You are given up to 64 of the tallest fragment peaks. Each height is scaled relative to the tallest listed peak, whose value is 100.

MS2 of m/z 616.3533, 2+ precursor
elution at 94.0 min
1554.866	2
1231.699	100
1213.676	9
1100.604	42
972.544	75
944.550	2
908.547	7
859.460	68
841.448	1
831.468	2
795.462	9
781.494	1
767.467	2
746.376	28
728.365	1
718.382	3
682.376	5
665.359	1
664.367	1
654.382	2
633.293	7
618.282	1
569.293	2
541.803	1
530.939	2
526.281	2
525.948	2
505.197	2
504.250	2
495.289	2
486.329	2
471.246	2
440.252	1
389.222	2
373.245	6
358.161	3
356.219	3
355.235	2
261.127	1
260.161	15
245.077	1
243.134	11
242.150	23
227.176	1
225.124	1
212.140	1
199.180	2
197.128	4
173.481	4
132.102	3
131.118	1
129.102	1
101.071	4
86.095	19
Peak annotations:
ion	m/z
y1 +L	132.10
y2 +Q	260.16
y3 +L	373.25
y4 +L	486.33
b3 +KM[Oxidation]L	389.22
b4 +D	504.25
b5 +E	633.29
b6 +I	746.38
b7 +L	859.46
b8 +L	972.54
b9 +Q	1100.60
y2-H2O	242.15
y2-NH3	243.13
y3-H2O	355.24
y3-NH3	356.22
b2-CH4SO	212.14
b4-CH4SO	440.25
b5-CH4SO	569.29
b6-CH4SO	682.38
b6-H2O	728.37
b7-CH4SO	795.46
b7-H2O	841.45
b8-CH4SO	908.55
b9-H2O++	541.80
a6	718.38
a7	831.47
a8	944.55
precursor	1231.70
internal IL-CO	199.18
internal IL	227.18
internal DE	245.08
internal M[Oxidation]L	261.13
internal LDE	358.16
internal LDEI	471.25
internal M[Oxidation]LDE	505.20
immonium L/I	86.10
immonium Q	101.07
Candidate peptides:
- KM[Oxidation]LDEILLQL, 0.99
Mods: oxidation on M2
Molecular formula: C55H98N12O17S
Theoretical neutral mass: 1230.6894 Da
Intensity explained: 92%
Species: Homo sapiens
Residues the ladder does not order: K1-L3

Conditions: The material is from Homo sapiens. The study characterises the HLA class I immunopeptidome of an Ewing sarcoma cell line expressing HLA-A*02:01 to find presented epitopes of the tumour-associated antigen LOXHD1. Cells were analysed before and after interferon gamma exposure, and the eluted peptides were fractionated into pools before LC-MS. The sample: run type: fraction series; strain: SK-N-MC expressing HLA-A*02:01; material: cells; health: Ewing sarcoma; treatment: untreated; extract: HLA class I peptides (bb7.2 immunoprecipitation); fraction: 7. Keep in mind that nobody digested this sample with a protease before measuring it. Data acquired on Orbitrap Fusion.